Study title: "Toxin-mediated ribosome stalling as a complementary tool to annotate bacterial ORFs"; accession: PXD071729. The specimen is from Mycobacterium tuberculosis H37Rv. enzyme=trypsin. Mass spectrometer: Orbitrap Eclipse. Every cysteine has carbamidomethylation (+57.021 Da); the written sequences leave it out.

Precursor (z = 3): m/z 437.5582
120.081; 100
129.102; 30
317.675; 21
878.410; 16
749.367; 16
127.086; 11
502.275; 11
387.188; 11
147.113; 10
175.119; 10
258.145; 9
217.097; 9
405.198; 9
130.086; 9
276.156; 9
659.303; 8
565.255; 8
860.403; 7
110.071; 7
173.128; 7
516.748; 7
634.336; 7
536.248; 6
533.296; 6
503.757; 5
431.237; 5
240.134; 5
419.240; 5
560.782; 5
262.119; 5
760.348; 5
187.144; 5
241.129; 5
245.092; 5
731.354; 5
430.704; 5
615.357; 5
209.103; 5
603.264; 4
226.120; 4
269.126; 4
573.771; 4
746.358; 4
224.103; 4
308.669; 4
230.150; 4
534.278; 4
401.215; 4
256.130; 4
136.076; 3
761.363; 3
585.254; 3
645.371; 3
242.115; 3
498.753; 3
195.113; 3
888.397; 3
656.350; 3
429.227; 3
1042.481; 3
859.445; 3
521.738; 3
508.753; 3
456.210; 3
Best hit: GSVAHIYGHGNAK - fairly confident, 90%
Chemical formula: C57H87N19O17
Calculated monoisotopic mass: 1309.6527 Da
Share of listed intensity explained: 17%
Cleavages seen: 6 of 12
Protein: Uncharacterized protein Rv0493c (Rv0493c, P9WKU7)
Residues: 173-185
Organism: Mycobacterium tuberculosis
Measured neutral mass: 1309.653 Da
Identified fragments:
m/z 129.102: y1-H2O
m/z 147.113: y1
m/z 130.086: y1-NH3
m/z 110.071: imm H
m/z 226.120: b3-H2O
m/z 573.771: b12-H2O++
m/z 746.358: y7
m/z 534.278: y10++
m/z 136.076: imm Y
m/z 498.753: y9++
m/z 195.113: y4++
m/z 859.445: y8